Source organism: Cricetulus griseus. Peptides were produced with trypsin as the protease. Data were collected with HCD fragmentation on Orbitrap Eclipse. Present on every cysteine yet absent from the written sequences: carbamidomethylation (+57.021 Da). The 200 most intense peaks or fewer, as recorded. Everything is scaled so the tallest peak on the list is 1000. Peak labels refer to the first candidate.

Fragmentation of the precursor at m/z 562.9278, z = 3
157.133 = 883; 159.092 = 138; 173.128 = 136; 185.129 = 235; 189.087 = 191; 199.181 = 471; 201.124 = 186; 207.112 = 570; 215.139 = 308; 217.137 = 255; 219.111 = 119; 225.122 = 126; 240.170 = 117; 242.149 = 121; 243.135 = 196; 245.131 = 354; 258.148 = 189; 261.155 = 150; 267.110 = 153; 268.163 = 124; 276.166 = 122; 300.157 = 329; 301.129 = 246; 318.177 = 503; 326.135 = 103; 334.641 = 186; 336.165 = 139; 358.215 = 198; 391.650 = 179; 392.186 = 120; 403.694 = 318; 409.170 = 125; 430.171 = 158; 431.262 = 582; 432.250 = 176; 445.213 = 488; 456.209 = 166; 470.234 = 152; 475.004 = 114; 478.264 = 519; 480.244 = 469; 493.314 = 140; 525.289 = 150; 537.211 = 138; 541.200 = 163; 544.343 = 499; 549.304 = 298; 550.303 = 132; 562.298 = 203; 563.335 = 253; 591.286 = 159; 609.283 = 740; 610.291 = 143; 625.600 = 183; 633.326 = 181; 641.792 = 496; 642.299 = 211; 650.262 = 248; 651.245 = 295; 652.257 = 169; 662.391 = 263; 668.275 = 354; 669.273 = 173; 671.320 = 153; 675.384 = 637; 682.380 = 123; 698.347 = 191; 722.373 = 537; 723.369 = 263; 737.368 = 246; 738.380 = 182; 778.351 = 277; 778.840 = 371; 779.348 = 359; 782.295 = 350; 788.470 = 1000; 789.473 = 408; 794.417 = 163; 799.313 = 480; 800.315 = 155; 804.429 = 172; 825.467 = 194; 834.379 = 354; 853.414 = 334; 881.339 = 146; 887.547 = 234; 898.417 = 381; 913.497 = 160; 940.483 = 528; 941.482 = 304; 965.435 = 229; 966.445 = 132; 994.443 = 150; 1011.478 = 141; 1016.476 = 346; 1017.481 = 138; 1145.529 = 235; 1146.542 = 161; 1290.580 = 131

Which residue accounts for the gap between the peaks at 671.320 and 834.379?
The interval measures 163.059 and matches tyrosine (Y), residue mass 163.063.

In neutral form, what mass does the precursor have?
Neutral mass = 3 × (m/z − 1.00728) = 1685.762 Da.

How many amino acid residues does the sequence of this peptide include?
13 residues long.

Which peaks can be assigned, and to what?
* 225.122 = b2-NH3
* 242.149 = b2
* 258.148 = y2-H2O
* 300.157 = LEG internal
* 336.165 = b5^2+
* 430.171 = YHE internal
* 480.244 = y4
* 591.286 = y5-H2O
* 609.283 = y5
* 610.291 = y5 isotope
* 641.792 = y10^2+
* 642.299 = y10^2+ isotope
* 671.320 = b5
* 722.373 = y6
* 778.351 = y12-H2O^2+
* 778.840 = y12-NH3^2+
* 779.348 = y12-NH3^2+ isotope
* 834.379 = b6
* 853.414 = y7
* 965.435 = b7
* 966.445 = b7 isotope
* 1016.476 = y8
* 1017.481 = y8 isotope
* 1145.529 = y9
* 1146.542 = y9 isotope

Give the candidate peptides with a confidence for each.
1) IQYHEYMLEGFEK: 99%

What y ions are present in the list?
y4, y5, y6, y7, y8, y9 and y10.